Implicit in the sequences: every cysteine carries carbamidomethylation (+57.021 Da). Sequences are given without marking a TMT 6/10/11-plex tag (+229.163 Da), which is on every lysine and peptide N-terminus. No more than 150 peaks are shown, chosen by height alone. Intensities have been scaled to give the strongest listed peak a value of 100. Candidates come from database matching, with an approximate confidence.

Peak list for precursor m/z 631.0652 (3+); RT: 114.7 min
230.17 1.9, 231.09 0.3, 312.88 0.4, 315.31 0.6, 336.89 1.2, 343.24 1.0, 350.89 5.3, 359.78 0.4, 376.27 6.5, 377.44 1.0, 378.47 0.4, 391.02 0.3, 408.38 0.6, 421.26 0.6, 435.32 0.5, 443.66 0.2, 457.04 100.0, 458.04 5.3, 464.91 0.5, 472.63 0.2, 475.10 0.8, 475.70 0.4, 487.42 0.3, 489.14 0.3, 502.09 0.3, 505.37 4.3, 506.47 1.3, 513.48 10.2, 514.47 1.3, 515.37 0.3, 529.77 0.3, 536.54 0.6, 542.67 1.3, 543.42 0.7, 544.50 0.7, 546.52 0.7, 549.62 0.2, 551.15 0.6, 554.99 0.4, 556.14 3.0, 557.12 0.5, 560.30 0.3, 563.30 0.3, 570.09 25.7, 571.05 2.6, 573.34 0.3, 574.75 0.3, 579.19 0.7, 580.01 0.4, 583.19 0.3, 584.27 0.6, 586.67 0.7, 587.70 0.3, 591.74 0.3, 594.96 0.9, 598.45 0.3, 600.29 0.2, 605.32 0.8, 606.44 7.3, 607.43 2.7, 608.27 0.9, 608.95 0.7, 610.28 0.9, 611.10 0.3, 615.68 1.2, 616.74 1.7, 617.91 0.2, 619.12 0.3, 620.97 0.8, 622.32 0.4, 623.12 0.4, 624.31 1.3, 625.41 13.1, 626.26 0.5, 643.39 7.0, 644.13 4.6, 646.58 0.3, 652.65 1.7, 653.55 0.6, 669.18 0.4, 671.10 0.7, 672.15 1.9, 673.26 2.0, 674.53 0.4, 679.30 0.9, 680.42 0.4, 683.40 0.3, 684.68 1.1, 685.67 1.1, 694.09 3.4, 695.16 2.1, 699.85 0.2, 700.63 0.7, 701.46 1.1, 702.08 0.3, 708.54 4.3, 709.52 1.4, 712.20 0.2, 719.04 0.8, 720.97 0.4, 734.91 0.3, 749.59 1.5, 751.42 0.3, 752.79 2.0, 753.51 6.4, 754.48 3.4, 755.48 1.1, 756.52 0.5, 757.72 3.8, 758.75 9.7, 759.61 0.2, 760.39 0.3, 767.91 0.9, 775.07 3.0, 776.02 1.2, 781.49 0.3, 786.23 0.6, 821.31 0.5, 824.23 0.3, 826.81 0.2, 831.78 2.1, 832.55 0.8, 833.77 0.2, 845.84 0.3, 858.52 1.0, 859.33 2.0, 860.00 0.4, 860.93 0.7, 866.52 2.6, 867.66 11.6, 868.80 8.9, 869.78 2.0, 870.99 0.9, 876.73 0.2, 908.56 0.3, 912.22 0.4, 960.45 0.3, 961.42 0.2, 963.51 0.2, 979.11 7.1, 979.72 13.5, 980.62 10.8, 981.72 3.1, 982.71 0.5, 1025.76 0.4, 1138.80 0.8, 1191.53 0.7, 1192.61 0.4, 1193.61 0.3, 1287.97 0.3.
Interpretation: LKPDLLFTEK, probability 99%
Chemical formula: C81[13C]12H154N15[15N]3O22
Intensity explained: 64%
Bond coverage: 8 of 9
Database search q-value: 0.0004
Measured neutral mass: 1890.174 Da
Peak identities: 350.89 b2 2+, 376.27 y1, 377.44 y1 M+1, 457.04 b4 2+, 505.37 y2, 506.47 y2 M+1, 513.48 b5 2+, 570.09 b6 2+, 606.44 y3, 607.43 y3 M+1, 625.41 parent-H2O 3+, 643.39 b7 2+, 694.09 b8 2+, 753.51 y4, 754.48 y4 M+1, 758.75 b9 2+, 775.07 y9 2+, 866.52 y5, 979.72 y6, 980.62 y6 M+1

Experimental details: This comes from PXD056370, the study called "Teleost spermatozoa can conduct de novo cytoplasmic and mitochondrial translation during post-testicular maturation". This one is from Sparus aurata. Digestion: trypsin. MS/MS fragmentation: CID. MS2 resolution: low (0.5 m/z tolerance).